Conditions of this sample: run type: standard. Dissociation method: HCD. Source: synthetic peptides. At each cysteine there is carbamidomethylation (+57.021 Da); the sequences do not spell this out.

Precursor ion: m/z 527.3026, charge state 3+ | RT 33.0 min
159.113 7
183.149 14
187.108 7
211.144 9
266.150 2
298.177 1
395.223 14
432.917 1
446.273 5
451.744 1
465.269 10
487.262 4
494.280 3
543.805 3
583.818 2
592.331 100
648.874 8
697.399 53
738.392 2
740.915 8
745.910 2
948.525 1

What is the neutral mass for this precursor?
1578.886 Da, where the mass equals 3 times (m/z − 1.00728).

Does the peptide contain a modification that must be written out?
Nope.

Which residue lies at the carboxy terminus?
R (arginine).

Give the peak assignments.
y4	446.273
y8^2	451.744
y9^2	487.262
y10^2	543.805
y11^2	592.331
y12^2	648.874
y12^3	432.917
y13^2	697.399
y13^3	465.269
y14^2	740.915
y14^3	494.280
b2	187.108
y11-NH3^2	583.818
b3-H2O	266.150
a2	159.113
int. PL-CO	183.149
int. PL	211.144
int. SPL	298.177

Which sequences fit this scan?
VSPLPLAGQRDLGTR (99%)